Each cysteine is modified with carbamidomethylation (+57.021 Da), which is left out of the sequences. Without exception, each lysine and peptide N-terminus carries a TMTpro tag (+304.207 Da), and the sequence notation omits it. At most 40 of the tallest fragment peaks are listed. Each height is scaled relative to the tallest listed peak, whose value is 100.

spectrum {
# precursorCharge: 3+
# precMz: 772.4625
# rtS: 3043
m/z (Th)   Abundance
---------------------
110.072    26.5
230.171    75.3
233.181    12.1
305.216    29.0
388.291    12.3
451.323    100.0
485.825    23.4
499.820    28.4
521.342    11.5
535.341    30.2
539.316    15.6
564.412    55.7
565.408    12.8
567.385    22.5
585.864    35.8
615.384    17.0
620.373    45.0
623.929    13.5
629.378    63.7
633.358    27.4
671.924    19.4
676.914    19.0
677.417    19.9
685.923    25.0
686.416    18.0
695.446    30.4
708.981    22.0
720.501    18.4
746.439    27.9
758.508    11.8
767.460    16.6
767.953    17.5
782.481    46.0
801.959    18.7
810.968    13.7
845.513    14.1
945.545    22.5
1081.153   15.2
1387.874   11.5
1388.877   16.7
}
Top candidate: KNFATSLYSMIK (99%)
Molecular formula: C88[13C]21H178N18[15N]6O27S; Monoisotopic mass: 2314.3541 Da; Explained intensity: 56%; Bond coverage: 9 of 11; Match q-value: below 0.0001; Taxon: Mus musculus; Measured neutral mass: 2314.366 Da; Residues the ladder does not order: K1-F3
Peaks accounted for: 305.216 whole tag; 451.323 y1; 499.820 b3++; 535.341 b4++; 564.412 y2; 585.864 b5++; 620.373 b6-H2O++; 629.378 b6++; 676.914 b7-H2O++; 677.417 b7-NH3++; 685.923 b7++; 695.446 y3; 767.460 b8++; 782.481 y4; 801.959 b9-H2O++; 810.968 b9++; 945.545 y5

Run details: Sample organism: Mus musculus. Sample details: material: medial prefrontal cortex. Protease used: trypsin. Spectrometer: Orbitrap Fusion Lumos.